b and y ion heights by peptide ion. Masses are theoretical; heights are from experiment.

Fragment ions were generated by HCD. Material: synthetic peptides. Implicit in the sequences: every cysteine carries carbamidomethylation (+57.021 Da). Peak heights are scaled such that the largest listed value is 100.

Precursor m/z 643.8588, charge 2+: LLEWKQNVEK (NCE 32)
147.113 (85)[y1+]  227.175 (100)[b2+]  276.155 (31)[y2+]  356.218 (38)[b3+]  375.224 (12)[y3+]  466.253 (35)[y7++]  489.267 (27)[y4+]  530.775 (35)[y8++]
542.297 (8)[b4+]  587.317 (65)[y9++]  617.325 (50)[y5+]  745.420 (73)[y6+]  931.500 (100)[y7+]  1011.562 (15)[b8+]  1060.542 (96)[y8+]  1173.626 (15)[y9+]

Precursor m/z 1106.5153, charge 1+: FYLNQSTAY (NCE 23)
311.139 (5)[b2+]  538.266 (9)[b4+]  569.257 (10)[y5+]  666.325 (33)[b5+]  683.299 (19)[y6+]  753.357 (27)[b6+]  796.384 (15)[y7+]  854.404 (19)[b7+]
925.441 (100)[b8+]

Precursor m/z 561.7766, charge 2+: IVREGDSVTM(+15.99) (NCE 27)
166.053 (62)[y1+]  213.160 (2)[b2+]  267.101 (100)[y2+]  366.169 (2)[y3+]  369.261 (4)[b3+]  428.730 (1)[b8++]  479.254 (7)[b9++]  498.303 (1)[b4+]
555.325 (1)[b5+]  670.352 (10)[b6+]  757.384 (12)[b7+]  856.452 (65)[b8+]  910.393 (7)[y8+]  957.500 (33)[b9+]  1009.462 (1)[y9+]

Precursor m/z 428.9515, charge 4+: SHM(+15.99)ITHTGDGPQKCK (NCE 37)
147.113 (16)[y1+]  225.098 (100)[b2+]  307.143 (49)[y2+]  330.679 (10)[y5++]  359.189 (26)[y6++]  362.166 (5)[b6++]  372.134 (12)[b3+]  376.514 (5)[y10+++]
416.703 (2)[y7++]  435.238 (21)[y3+]  441.200 (1)[b8++]  445.213 (9)[y8++]  485.218 (6)[b4+]  495.737 (14)[y9++]  498.714 (8)[b9++]  527.225 (10)[b10++]
563.297 (8)[y4+]  564.267 (6)[y10++]  586.265 (1)[b5+]  614.791 (2)[y11++]  660.350 (5)[y5+]  717.371 (6)[y6+]  889.420 (5)[y8+]  990.467 (4)[y9+]

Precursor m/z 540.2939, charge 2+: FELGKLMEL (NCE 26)
132.102 (15)[y1+]  261.145 (5)[y2+]  277.118 (78)[b2+]  390.202 (5)[b3+]  392.185 (2)[y3+]  402.238 (3)[y7++]  410.225 (1)[b7++]  474.747 (2)[b8++]
575.319 (3)[b5+]  633.364 (3)[y5+]  688.403 (4)[b6+]  690.385 (38)[y6+]  803.470 (100)[y7+]  819.443 (12)[b7+]  932.512 (13)[y8+]  948.486 (16)[b8+]

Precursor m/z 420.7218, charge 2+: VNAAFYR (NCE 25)
175.119 (5)[y1+]  214.119 (32)[b2+]  285.156 (12)[b3+]  338.182 (9)[y2+]  371.188 (2)[y6++]  485.251 (56)[y3+]  556.288 (42)[y4+]  627.325 (100)[y5+]
741.368 (62)[y6+]

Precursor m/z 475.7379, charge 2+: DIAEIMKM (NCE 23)
150.058 (19)[y1+]  229.118 (27)[b2+]  278.153 (10)[y2+]  300.155 (6)[b3+]  409.194 (8)[y3+]  429.198 (9)[b4+]  522.278 (9)[y4+]  542.282 (6)[b5+]
651.320 (17)[y5+]  673.323 (4)[b6+]  722.358 (100)[y6+]  801.417 (4)[b7+]

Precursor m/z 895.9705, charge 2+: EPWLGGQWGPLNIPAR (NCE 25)
175.119 (5)[y1+]  246.156 (4)[y2+]  343.209 (100)[y3+]  413.182 (9)[b3+]  456.293 (20)[y4+]  526.266 (12)[b4+]  570.336 (12)[y5+]  583.287 (5)[b5+]
633.341 (4)[y12++]  640.309 (4)[b6+]  689.883 (11)[y13++]  768.367 (11)[b7+]  780.473 (32)[y7+]  782.923 (20)[y14++]  831.449 (9)[y15++]  837.494 (75)[y8+]
954.447 (9)[b8+]  1011.468 (4)[b9+]  1023.573 (50)[y9+]  1151.632 (9)[y10+]  1208.653 (16)[y11+]  1265.675 (50)[y12+]  1378.759 (9)[y13+]  1448.732 (5)[b13+]
1564.838 (2)[y14+]

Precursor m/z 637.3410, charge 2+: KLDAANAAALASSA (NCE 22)
177.087 (45)[y2+]  242.186 (1)[b2+]  264.119 (45)[y3+]  335.156 (21)[y4+]  357.213 (2)[b3+]  378.206 (2)[b8++]  413.725 (21)[b9++]  428.250 (3)[b4+]
448.240 (16)[y5+]  470.267 (82)[b10++]  499.287 (6)[b5+]  505.785 (100)[b11++]  519.277 (10)[y6+]  549.301 (35)[b12++]  590.314 (5)[y7+]  592.817 (10)[b13++]
613.330 (3)[b6+]  661.352 (2)[y8+]  684.367 (7)[b7+]  755.405 (14)[b8+]  775.394 (2)[y9+]  826.442 (44)[b9+]  939.526 (45)[b10+]  1010.563 (49)[b11+]
1097.595 (24)[b12+]

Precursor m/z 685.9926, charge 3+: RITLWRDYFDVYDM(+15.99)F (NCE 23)
166.086 (33)[y1+]  313.122 (24)[y2+]  428.149 (14)[y3+]  471.269 (2)[b7++]  552.801 (4)[b8++]  591.212 (12)[y4+]  626.335 (11)[b9++]  683.849 (29)[b10++]
733.383 (99)[b11++]  814.915 (66)[b12++]  872.428 (100)[b13++]  945.946 (81)[b14++]

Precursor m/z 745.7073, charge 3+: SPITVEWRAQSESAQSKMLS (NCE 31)
106.050 (6)[y1+]  185.092 (100)[b2+]  219.134 (15)[y2+]  298.176 (50)[b3+]  350.174 (4)[y3+]  399.224 (44)[b4+]  478.269 (15)[y4+]  485.261 (4)[b8++]
498.292 (8)[b5+]  565.301 (18)[y5+]  584.809 (5)[b10++]  627.335 (9)[b6+]  628.325 (5)[b11++]  692.846 (9)[b12++]  693.360 (16)[y6+]  711.854 (4)[y13++]
736.362 (8)[b13++]  764.397 (4)[y7+]  771.881 (5)[b14++]  804.894 (24)[y14++]  835.910 (4)[b15++]  869.415 (29)[y15++]  879.426 (6)[b16++]  918.949 (32)[y16++]
969.473 (79)[y17++]  1026.015 (19)[y18++]  1542.755 (4)[b14+]

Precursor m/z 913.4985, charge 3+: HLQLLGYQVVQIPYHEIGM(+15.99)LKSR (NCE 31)
175.119 (15)[y1+]  251.150 (100)[b2+]  262.151 (8)[y2+]  379.209 (23)[b3+]  413.235 (12)[b7++]  477.264 (17)[b8++]  492.293 (37)[b4+]  503.330 (10)[y4+]
526.798 (46)[b9++]  543.790 (25)[y9++]  576.332 (12)[b10++]  605.377 (37)[b5+]  662.398 (17)[b6+]  673.848 (46)[y11++]  707.387 (15)[y6+]  730.390 (12)[y12++]
820.471 (25)[y7+]  825.462 (17)[b7+]  895.491 (10)[b15++]  949.514 (15)[y8+]  953.520 (44)[b8+]  1052.589 (40)[b9+]  1067.559 (25)[y18++]  1086.572 (10)[y9+]
1124.101 (13)[y19++]  1151.657 (17)[b10+]  1180.643 (12)[y20++]  1244.673 (15)[y21++]  1279.716 (37)[b11+]  1282.688 (94)[b22++]  1346.688 (98)[y11+]  1392.800 (19)[b12+]
1587.831 (8)[y13+]